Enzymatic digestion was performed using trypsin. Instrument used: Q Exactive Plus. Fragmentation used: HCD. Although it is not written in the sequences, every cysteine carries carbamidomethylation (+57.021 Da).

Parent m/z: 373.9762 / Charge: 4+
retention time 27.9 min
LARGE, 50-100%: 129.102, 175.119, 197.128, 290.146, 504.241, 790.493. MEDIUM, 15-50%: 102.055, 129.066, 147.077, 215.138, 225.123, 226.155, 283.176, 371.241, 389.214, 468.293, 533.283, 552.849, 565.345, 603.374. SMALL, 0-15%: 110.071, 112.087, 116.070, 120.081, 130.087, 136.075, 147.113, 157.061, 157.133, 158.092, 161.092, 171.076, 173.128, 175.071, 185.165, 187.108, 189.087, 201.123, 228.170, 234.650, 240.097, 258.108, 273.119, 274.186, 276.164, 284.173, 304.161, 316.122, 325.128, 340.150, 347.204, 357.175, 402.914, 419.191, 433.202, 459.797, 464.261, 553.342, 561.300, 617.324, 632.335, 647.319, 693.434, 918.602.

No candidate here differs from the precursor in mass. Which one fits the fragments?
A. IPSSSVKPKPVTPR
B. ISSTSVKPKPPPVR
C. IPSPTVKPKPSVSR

B = ISSTSVKPKPPPVR. b and y ions matched in the spectrum: 1 for A, 14 for B and 1 for C.

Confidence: secure, 99%
Peak labels: y1 (175.119); y2 (274.186); y3 (371.241); y4 (468.293); y4++ (234.650); y5 (565.345); y5++ (283.176); y6 (693.434); y7 (790.493); y8 (918.602); y8++ (459.797); y10++ (552.849); y11++ (603.374); b2 (201.123); y1-NH3 (158.092); a2 (173.128); imm R-NH3 (112.087)